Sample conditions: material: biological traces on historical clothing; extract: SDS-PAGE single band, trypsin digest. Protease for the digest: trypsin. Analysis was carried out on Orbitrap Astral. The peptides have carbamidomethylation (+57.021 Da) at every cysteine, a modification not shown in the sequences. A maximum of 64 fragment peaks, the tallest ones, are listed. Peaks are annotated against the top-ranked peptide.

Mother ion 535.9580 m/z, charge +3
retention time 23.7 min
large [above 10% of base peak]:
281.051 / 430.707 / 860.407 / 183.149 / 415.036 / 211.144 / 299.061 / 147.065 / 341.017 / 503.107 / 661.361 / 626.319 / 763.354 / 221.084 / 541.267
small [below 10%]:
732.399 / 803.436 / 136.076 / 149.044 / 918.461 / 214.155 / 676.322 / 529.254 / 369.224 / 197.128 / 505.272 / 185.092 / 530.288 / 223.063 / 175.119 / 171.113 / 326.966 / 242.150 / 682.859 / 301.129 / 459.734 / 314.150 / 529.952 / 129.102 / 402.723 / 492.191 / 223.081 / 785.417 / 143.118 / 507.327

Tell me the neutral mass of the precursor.
The neutral mass is 1604.852 Da, from (m/z − 1.00728) × 3.

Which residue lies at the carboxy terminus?
Arginine (R).

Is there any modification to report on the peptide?
Negative.

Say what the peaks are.
| m/z | ion |
|---|---|
| 175.119 | y1 |
| 505.272 | y4 |
| 661.361 | y6 |
| 732.399 | y7 |
| 918.461 | y9 |
| 459.734 | y9^2 |
| 541.267 | y10^2 |
| 626.319 | y12^2 |
| 682.859 | y13^2 |
| 242.150 | b2 |
| 803.436 | b7 |
| 507.327 | b5-H2O |
| 785.417 | b7-H2O |
| 214.155 | a2 |
| 529.952 | p-H2O^3 |
| 136.076 | imm(Y) |
| 530.288 | p-H2O^3 iso1 |

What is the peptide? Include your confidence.
QLIGLYDAAGVSKDR
Estimated probability: 99%

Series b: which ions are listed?
b2 and b7.

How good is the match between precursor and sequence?
By calculation the m/z is 535.9580, which means an error of 0.0 ppm.

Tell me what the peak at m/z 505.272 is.
The ion at m/z 505.272 is y4, corresponding to the last 4 residues (SKDR), charge 1+.